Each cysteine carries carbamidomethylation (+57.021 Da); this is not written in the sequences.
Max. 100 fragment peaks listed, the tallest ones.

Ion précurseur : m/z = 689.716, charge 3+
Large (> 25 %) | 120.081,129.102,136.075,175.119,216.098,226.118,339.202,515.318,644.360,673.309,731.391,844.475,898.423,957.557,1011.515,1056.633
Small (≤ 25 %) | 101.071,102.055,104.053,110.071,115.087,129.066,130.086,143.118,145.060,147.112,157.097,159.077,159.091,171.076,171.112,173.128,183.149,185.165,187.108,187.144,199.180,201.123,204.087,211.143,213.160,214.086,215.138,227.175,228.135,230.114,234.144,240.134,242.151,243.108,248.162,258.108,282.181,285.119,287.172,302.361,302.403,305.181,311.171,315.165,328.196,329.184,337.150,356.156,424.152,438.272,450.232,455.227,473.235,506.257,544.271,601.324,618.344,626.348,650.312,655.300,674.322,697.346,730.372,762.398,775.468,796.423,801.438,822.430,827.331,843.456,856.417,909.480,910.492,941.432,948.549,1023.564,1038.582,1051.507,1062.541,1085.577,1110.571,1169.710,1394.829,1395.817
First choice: SGAVSAAEPQLVLLSEPLASK
Confidence: 99%
Close rivals: -
Modifications: none
Chemical formula: C91H155N23O31
Calculated mass: 2066.1259 Da
Explained intensity: 63%
Backbone bonds with an ion: 16 of 20
Neutral mass: 2066.126 Da
Residues the ladder does not order: S1-G2, S5-A6, P9-Q10, P17-L18
Fragment annotation:
  101.071 immonium Q
  102.055 immonium E
  129.066 GA internal
  129.102 y1-18
  130.086 y1-17
  143.118 AV-28 internal
  145.060 b2
  147.112 y1
  159.077 SA internal
  171.112 AV internal
  183.149 PL-28 internal
  185.165 LV-28 internal
  187.108 VS internal
  199.180 LL-28 internal
  201.123 y4-17^2+
  211.143 PL internal
  213.160 LV internal
  216.098 b3
  226.118 PQ internal
  227.175 LL internal
  228.135 GAV internal
  230.114 SAA internal
  234.144 y2
  242.151 QL internal
  282.181 PLA internal
  287.172 y3-18
  305.181 y3
  315.165 b4
  329.184 AVSA internal
  339.202 PQL internal
  438.272 PQLV internal
  455.227 b6-18
  473.235 b6
  515.318 y5
  544.271 b7
  626.348 y6-18
  644.360 y6
  655.300 b8-18
  673.309 b8
  674.322 b8 M+1
  731.391 y7
  844.475 y8
  898.423 b10
  957.557 y9
  1011.515 b11
  1056.633 y10
  1110.571 b12
  1169.710 y11
  1394.829 y13
  1395.817 y13 M+1

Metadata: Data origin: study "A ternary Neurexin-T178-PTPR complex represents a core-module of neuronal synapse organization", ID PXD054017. Organisms in this study: Mus musculus and Rattus norvegicus. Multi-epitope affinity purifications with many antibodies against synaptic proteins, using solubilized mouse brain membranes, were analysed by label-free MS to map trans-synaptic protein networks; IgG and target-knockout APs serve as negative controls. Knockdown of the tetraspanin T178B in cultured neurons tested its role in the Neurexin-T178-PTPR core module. Sample conditions: material: brain membrane fraction; treatment: none (input membranes); method: Q Exactive HF-X, HCD top25. Proteins were subjected to digestion with trypsin. For these spectra the fragmentation method was HCD.